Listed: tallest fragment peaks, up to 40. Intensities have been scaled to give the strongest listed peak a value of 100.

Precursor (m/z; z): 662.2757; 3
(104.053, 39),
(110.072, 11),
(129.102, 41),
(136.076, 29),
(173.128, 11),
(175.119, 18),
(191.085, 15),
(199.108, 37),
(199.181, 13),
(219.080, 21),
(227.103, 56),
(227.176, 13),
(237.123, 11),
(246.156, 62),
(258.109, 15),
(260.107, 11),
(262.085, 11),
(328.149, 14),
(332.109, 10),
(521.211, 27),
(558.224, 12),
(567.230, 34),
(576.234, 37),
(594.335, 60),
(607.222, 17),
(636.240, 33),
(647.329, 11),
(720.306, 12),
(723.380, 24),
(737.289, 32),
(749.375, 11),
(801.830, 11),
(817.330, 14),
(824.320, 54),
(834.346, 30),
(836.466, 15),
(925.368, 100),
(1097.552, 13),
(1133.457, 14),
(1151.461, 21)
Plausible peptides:
- MSMQELNPETSTDC(cam)DAR	secure, 99%
Modified residues: carbamidomethylation on C14 | Error: +4.0 ppm | Bonds covered: 11 of 16 | Protein: RecQ-like DNA helicase BLM (BLM, P54132) | Taxon: Homo sapiens | Residues the ladder does not order: M1-S2, M3-E5, P8-E9, C14-D15
Peaks accounted for: 925.368 is y8, 246.156 is y2, 227.103 is int. PE, 824.320 is y7, 104.053 is immonium M, 199.108 is int. PE-CO, 576.234 is y10^2+, 567.230 is y10-H2O^2+, 636.240 is y5, 737.289 is y6, 834.346 is b7, 521.211 is y4, 219.080 is b2, 1151.461 is y10, 175.119 is y1, 607.222 is b5, 258.109 is int. QE, 191.085 is a2, 328.149 is int. PET, 1133.457 is y10-H2O, 720.306 is b6, 260.107 is int. MQ, 332.109 is b3-H2O

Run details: Biological source: Homo sapiens. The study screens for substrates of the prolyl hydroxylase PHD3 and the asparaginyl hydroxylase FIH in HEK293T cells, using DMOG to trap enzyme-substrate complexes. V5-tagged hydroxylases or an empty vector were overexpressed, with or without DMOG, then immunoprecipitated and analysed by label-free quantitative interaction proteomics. Conditions of this sample: strain: HEK293T; medium: DMEM with 10% fetal calf serum and 2 mM glutamine; method: Q Exactive, HCD, label-free. Protease for the digest: trypsin. Ion dissociation was performed by HCD.